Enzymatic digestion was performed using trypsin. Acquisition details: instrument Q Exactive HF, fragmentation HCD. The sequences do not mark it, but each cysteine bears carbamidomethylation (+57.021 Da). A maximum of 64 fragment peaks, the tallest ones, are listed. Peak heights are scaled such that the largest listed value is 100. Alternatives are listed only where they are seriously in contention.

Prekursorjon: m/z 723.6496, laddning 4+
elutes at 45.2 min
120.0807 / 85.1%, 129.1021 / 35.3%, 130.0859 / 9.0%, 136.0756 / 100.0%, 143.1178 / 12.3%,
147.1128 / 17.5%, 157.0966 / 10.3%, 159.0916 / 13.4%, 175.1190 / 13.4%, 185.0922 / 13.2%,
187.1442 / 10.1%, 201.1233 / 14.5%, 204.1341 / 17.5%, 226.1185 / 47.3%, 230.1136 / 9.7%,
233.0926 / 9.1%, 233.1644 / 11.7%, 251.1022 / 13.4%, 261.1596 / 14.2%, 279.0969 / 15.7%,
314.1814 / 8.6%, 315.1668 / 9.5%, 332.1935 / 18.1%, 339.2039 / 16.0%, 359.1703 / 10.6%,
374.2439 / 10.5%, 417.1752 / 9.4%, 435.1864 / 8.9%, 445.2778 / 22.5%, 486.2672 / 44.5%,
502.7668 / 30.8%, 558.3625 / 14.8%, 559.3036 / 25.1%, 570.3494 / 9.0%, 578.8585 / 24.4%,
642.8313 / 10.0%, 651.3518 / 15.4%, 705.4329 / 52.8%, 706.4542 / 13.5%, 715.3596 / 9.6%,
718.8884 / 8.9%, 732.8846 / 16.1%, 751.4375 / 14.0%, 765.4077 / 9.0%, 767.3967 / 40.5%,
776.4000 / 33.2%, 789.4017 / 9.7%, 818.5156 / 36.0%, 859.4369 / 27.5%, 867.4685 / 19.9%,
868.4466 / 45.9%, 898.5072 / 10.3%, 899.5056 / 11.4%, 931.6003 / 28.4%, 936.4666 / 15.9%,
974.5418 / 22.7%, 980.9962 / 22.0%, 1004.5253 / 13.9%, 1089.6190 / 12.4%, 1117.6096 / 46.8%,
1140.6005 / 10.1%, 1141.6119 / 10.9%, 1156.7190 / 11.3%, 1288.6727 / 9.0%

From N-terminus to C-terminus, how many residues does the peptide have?
A total of 26 residues.

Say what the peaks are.
147.1128 (y1+ +K), 204.1341 (y2+ +G), 332.1935 (y3+ +Q), 445.2778 (y4+ +I), 558.3625 (y5+ +I), 705.4329 (y6+ +F), 818.5156 (y7+ +I), 931.6003 (y8+ +L), 1156.7190 (y10+ +PQ), 578.8585 (y10++), 486.2672 (b4+), 867.4685 (b8+), 1004.5253 (b9+ +H), 502.7668 (b9++), 1117.6096 (b10+ +L), 559.3036 (b10++), 651.3518 (b12++ +PS), 732.8846 (b13++ +Y), 776.4000 (b14++ +S), 868.4466 (b16++ +PS), 980.9962 (b18++ +PQ), 129.1021 (y1-H2O+), 130.0859 (y1-NH3+), 314.1814 (y3-H2O+), 315.1668 (y3-NH3+), 570.3494 (y10-NH3++), 642.8313 (b12-NH3++), 767.3967 (b14-H2O++), 859.4369 (b16-H2O++), 1089.6190 (a10+), 157.0966 (internal PS-CO), 185.0922 (internal PS), 226.1185 (internal PQ), 233.0926 (internal SY-H2O), 233.1644 (internal IF-CO), 251.1022 (internal SY), 261.1596 (internal IF), 339.2039 (internal PQL), 374.2439 (internal LIF), 435.1864 (internal PSYS), 120.0807 (F immonium), 136.0756 (Y immonium)

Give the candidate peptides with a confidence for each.
RTIDPNGLHLPSYSPSPQLIFIIQGK
Probability: 99%

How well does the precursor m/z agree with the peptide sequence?
Taking 723.6499 as the calculated m/z, the error equals -0.4 ppm.